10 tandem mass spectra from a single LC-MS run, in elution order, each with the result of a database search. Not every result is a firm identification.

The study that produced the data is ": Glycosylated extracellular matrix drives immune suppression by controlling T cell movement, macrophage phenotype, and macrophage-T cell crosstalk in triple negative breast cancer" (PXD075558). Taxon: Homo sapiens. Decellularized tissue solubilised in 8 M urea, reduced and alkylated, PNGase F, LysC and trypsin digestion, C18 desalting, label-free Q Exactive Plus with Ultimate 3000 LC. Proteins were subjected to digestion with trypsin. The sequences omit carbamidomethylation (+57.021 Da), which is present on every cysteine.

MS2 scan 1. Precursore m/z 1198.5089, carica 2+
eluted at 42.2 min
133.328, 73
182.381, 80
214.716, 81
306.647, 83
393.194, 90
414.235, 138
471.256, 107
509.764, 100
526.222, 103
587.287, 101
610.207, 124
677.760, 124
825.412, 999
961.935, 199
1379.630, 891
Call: GDDGEP[Oxidation]GQTGSP[Oxidation]GPTGEP[Oxidation]GPSGPP[Oxidation]GK (confidence 30%)
Assigned peaks:
414.235 y4
471.256 y5
825.412 y9
1379.630 y15
961.935 y21²⁺

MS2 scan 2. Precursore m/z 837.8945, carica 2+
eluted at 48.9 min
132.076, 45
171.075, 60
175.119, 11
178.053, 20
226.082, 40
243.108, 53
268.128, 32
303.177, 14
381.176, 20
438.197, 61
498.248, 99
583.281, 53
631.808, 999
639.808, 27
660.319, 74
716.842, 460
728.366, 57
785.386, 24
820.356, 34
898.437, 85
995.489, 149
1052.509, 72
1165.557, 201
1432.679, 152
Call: NQP[Oxidation]GPP[Oxidation]GPP[Oxidation]GPP[Oxidation]GSAGAR (confidence 70%)
Assigned peaks:
175.119 y1
303.177 y3
728.366 y8
785.386 y9
898.437 y10
995.489 y11
498.248 y11²⁺
1052.509 y12
1165.557 y13
583.281 y13²⁺
631.808 y14²⁺
660.319 y15²⁺
1432.679 y16
716.842 y16²⁺
243.108 b2
226.082 b2-NH3
171.075 int P[Oxidation]G
268.128 int P[Oxidation]GP
381.176 int P[Oxidation]GPP[Oxidation]
438.197 int P[Oxidation]GPP[Oxidation]G

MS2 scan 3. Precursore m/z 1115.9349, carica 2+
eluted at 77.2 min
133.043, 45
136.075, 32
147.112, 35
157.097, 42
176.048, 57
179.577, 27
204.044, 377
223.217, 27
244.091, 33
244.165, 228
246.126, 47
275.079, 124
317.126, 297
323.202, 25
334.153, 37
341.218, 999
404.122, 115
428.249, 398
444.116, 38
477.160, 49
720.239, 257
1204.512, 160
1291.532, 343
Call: [Carbamyl]-CICNEGYSGEDCSEVSPPK (confidence 90%)
Mods: carbamylation on the N-terminus | Protein match: Tenascin (TNC, P24821) | Location: 609-627 | Residues the ladder does not order: N4-E5, G6-Y7, G9-V15
Assigned peaks:
147.112 y1
244.165 y2
341.218 y3
428.249 y4
1204.512 y11
1291.532 y12
204.044 b1
317.126 b2
477.160 b3
720.239 b5
176.048 a1
244.091 int NE
275.079 int CN
404.122 int CNE
133.043 imm C(cam)
136.075 imm Y

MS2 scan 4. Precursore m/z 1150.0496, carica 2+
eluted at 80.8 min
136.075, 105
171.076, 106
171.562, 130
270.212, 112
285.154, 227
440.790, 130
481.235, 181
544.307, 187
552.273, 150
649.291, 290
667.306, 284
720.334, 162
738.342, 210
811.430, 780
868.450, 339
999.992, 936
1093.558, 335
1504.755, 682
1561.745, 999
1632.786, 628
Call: GEGGPP[Oxidation]GVAGPP[Oxidation]GGSGPAGPP[Oxidation]GP[Oxidation]QGVK (confidence 30%)
Assigned peaks:
544.307 y5
811.430 y8
868.450 y9
1093.558 y12
1504.755 y17
1561.745 y18
1632.786 y19
999.992 y23²⁺
667.306 b8
738.342 b9
649.291 b8-H2O
720.334 b9-H2O
171.076 int P[Oxidation]G
285.154 int QGV

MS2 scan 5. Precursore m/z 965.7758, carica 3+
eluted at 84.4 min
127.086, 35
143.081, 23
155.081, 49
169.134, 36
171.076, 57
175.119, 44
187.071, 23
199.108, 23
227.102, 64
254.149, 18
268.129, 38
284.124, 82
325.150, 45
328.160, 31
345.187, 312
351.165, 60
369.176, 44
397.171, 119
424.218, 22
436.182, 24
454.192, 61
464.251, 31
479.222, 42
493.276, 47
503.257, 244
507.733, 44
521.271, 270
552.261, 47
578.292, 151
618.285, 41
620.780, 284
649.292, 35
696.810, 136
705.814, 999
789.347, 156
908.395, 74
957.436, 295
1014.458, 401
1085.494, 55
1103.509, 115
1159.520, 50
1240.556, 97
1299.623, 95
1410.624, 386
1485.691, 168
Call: GP[Oxidation]PGPVGPP[Oxidation]GSNGPVGEP[Oxidation]GPEGPAGNDGTP[Oxidation]GR (confidence 35%); alternatively GPP[Oxidation]GPVGP[Oxidation]PGSNGPVGEP[Oxidation]GPEGPAGNDGTP[Oxidation]GR (confidence 35%)
Localization is not certain.
Assigned peaks under the best match:
175.119 y1
345.187 y3
503.257 y5
618.285 y6
789.347 y8
957.436 y10
479.222 y10²⁺
1014.458 y11
507.733 y11²⁺
1240.556 y13
620.780 y13²⁺
649.292 y14²⁺
1410.624 y15
705.814 y15²⁺
1159.520 y25²⁺
171.076 b2
268.129 b3
325.150 b4
521.271 b6
578.292 b7
1103.509 b13
1299.623 b15
1485.691 b17
328.160 y3-NH3
696.810 y15-H2O²⁺
1085.494 b13-H2O
143.081 a2
493.276 a6
127.086 int PG-CO
155.081 int PG
187.071 int GE
199.108 int PE-CO
227.102 int PE
254.149 int GPV
284.124 int GPE
397.171 int EP[Oxidation]GP
454.192 int P[Oxidation]GPEG
464.251 int P[Oxidation]PGPV

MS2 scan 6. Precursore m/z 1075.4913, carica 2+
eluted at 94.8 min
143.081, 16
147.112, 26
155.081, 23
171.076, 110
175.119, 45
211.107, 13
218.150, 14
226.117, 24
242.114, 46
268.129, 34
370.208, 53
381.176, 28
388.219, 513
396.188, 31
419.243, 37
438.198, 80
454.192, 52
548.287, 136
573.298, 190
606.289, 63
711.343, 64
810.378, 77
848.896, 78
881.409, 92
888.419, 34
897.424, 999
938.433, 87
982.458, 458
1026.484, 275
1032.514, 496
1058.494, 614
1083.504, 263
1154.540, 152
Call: GEP[Oxidation]GPP[Oxidation]GPAGFAGPP[Oxidation]GADGQP[Oxidation]GAK (confidence 35%)
Assigned peaks:
147.112 y1
218.150 y2
388.219 y4
573.298 y6
1026.484 y11
1083.504 y12
1154.540 y13
848.896 y19²⁺
897.424 y20²⁺
982.458 y22²⁺
454.192 b5
370.208 y4-H2O
888.419 y20-H2O²⁺
143.081 int P[Oxidation]G-CO
155.081 int GP
171.076 int P[Oxidation]G
211.107 int PP[Oxidation]
226.117 int GPA
242.114 int QP[Oxidation]
268.129 int P[Oxidation]GP
381.176 int P[Oxidation]GPP[Oxidation]
396.188 int P[Oxidation]GPAG
438.198 int P[Oxidation]GPP[Oxidation]G

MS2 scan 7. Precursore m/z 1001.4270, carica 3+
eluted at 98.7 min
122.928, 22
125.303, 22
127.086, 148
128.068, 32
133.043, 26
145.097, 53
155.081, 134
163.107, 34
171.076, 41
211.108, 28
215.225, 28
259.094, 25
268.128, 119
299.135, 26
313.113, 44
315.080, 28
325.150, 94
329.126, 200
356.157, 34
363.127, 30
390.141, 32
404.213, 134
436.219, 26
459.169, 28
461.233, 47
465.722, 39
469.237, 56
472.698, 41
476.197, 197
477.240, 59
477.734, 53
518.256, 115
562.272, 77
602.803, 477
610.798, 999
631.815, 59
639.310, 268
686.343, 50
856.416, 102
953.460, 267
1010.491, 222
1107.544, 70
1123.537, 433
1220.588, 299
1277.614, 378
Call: CPAFPNSCTCTQDSVGPP[Oxidation]GPP[Oxidation]GP[Oxidation]AGGP[Oxidation]GAK (confidence 40%)
Assigned peaks:
686.343 y8
856.416 y10
953.460 y11
477.240 y11²⁺
1010.491 y12
1123.537 y13
562.272 y13²⁺
1220.588 y14
610.798 y14²⁺
1277.614 y15
639.310 y15²⁺
329.126 b3
476.197 b4
133.043 a1
127.086 int GP-CO
155.081 int GP
171.076 int P[Oxidation]G
211.108 int PP[Oxidation]
268.128 int GPP[Oxidation]
299.135 int PNS
325.150 int GPP[Oxidation]G
390.141 int CTQ
459.169 int PNSC

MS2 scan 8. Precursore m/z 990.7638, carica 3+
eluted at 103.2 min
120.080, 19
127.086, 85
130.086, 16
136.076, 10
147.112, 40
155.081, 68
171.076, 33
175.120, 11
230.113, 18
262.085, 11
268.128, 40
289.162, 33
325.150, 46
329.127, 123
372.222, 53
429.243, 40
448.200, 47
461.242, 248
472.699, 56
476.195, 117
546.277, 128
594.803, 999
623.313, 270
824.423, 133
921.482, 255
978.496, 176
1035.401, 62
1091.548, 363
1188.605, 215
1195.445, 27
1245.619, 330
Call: CPAFPNSCTCTQDSVGPP[Oxidation]GPP[Oxidation]GPAGGPGAK (confidence 35%)
Assigned peaks:
147.112 y1
372.222 y4
429.243 y5
824.423 y10
921.482 y11
461.242 y11²⁺
978.496 y12
1091.548 y13
546.277 y13²⁺
1188.605 y14
594.803 y14²⁺
1245.619 y15
623.313 y15²⁺
329.127 b3
476.195 b4
1035.401 b9
130.086 y1-NH3
448.200 a4
127.086 int GP-CO
155.081 int GP
171.076 int P[Oxidation]G
230.113 int TQ
262.085 int CT
268.128 int GPP[Oxidation]
325.150 int GPP[Oxidation]G
120.080 imm F

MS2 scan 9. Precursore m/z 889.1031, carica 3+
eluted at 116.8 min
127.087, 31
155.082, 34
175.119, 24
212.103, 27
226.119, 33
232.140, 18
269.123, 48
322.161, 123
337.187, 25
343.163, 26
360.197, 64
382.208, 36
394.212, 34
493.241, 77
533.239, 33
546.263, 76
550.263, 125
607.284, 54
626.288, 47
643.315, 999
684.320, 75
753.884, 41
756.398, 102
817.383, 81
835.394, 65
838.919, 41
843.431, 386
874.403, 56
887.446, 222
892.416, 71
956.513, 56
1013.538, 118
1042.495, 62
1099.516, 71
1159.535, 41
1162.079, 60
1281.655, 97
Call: GDIGPP[Oxidation]GPQGPP[Oxidation]GPQGPNGLSIPGEQGR (confidence 65%)
Assigned peaks:
175.119 y1
232.140 y2
360.197 y3
546.263 y5
643.315 y6
322.161 y6²⁺
756.398 y7
843.431 y8
956.513 y9
1013.538 y10
1281.655 y13
753.884 y15²⁺
838.919 y17²⁺
887.446 y18²⁺
1162.079 y24²⁺
343.163 b4
835.394 b9
892.416 b10
1159.535 b13
626.288 y6-NH3
817.383 b9-H2O
874.403 b10-H2O
127.087 int GP-CO
155.082 int GP
212.103 int PN
226.119 int PQ
269.123 int GPN
382.208 int PNGL
493.241 int PP[Oxidation]GPQ
550.263 int PP[Oxidation]GPQG

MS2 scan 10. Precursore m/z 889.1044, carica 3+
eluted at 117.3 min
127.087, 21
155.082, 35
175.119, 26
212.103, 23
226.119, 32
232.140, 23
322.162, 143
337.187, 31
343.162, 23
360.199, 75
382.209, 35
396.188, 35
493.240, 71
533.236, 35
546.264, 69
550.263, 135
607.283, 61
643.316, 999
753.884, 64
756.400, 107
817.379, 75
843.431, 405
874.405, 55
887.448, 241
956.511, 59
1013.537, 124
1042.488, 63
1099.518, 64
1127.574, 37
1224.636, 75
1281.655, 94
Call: GDIGPP[Oxidation]GPQGPP[Oxidation]GPQGPNGLSIPGEQGR (confidence 60%)
Assigned peaks:
175.119 y1
232.140 y2
360.199 y3
546.264 y5
643.316 y6
322.162 y6²⁺
756.400 y7
843.431 y8
956.511 y9
1013.537 y10
1127.574 y11
1224.636 y12
1281.655 y13
753.884 y15²⁺
887.448 y18²⁺
343.162 b4
817.379 b9-H2O
874.405 b10-H2O
127.087 int GP-CO
155.082 int GP
212.103 int PN
226.119 int PQ
382.209 int PNGL
396.188 int P[Oxidation]GPQ
493.240 int PP[Oxidation]GPQ
550.263 int PP[Oxidation]GPQG